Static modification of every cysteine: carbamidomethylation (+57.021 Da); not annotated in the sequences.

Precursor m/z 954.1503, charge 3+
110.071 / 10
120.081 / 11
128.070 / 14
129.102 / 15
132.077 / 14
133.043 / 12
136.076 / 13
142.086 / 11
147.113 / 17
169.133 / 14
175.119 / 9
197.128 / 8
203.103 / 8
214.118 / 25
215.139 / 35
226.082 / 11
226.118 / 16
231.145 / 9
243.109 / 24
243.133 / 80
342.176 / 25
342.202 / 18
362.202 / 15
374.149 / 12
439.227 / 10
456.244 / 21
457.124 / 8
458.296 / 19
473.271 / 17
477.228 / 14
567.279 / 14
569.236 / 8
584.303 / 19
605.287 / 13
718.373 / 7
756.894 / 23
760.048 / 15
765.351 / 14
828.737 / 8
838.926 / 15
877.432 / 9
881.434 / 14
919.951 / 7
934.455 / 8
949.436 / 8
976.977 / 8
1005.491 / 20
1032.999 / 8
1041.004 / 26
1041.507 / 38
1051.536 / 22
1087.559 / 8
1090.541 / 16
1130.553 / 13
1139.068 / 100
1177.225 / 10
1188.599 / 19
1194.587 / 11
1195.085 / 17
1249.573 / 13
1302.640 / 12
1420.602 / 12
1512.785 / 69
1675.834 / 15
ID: LEVNQPVAGNYYPINHGIYLQDSQK
Est. probability: 0.99
Modified residues: none | Monoisotopic mass: 2859.4192 Da | Mass error: +3.5 ppm | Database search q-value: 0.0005 | Order taken from the database: L1-E2, P13-I14, G17-I18, S23-Q24
Fragment ions:
  1139.068 y20++
  243.133 b2
  1512.785 y13
  1041.507 y18++ 13C
  215.139 a2
  1041.004 y18++
  214.118 int(VN)
  342.176 int(VNQ)
  243.109 int(NQ)
  756.894 y13++
  1051.536 y9
  456.244 b4
  1005.491 y17++
  584.303 b5
  1188.599 y10
  342.202 b3
  1195.085 y21-NH3++ 13C
  147.113 y1
  226.118 int(QP)
  1090.541 y19++
  362.202 y3
  1675.834 y14
  129.102 y1-H2O
  477.228 y4
  169.133 int(PV-CO)
  881.434 y7
  567.279 b5-NH3
  136.076 Y immonium
  1130.553 y20-NH3++
  605.287 y5
  1302.640 y11
  1194.587 y21-NH3++
  110.071 H immonium
  439.227 int(VNQP)
  197.128 int(PV)
  976.977 y16++
  919.951 y15++
  718.373 y6

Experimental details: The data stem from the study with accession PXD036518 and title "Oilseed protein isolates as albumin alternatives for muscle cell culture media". Experimental condition: organism: Brassica napus; material: rapeseed protein isolate; extract: alkaline extraction, acid precipitation, soluble at pH 7.2, ultrafiltration 3 kDa. The peptides come from proteins digested with trypsin. Spectra were recorded on Orbitrap Exploris 480 using HCD fragmentation.